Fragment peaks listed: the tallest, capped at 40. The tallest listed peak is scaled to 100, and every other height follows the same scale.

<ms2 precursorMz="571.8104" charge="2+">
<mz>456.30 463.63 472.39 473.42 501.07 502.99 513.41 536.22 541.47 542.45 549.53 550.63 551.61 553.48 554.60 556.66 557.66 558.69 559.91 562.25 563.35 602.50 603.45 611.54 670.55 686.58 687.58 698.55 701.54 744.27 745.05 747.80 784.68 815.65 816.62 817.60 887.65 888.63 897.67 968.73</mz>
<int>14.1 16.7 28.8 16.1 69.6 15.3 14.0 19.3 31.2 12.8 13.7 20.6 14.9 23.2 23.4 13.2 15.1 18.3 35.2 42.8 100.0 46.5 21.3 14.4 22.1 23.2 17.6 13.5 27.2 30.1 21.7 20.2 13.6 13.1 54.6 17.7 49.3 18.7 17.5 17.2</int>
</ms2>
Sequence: AALADVENLAR [near certain, 99%]
Molecular formula: C48H83N15O17 | Monoisotopic mass: 1141.6091 Da | Matched intensity: 43% | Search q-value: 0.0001 | Measured neutral mass: 1141.606 Da | Order not shown by the fragments: none
Ions assigned:
y4: 473.42
y5: 602.50
y6: 701.54
y7: 816.62
y8: 887.65
y9^2: 501.07
b6: 541.47
b7: 670.55
b8: 784.68
b9: 897.67
b10: 968.73
b6 iso1: 542.45
y5 iso1: 603.45
y7 iso1: 817.60
y8 iso1: 888.63

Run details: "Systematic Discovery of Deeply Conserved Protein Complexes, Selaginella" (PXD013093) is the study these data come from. Sample source (organism): Selaginella moellendorffii. Conditions of this sample: run type: fraction series; material: green tissue; extract: native protein extract, size exclusion chromatography; fraction: SEC fraction 20. The digesting enzyme was trypsin. Spectra were acquired on Orbitrap Fusion Lumos. Fragments were measured at unit resolution, so match them within 0.5 m/z.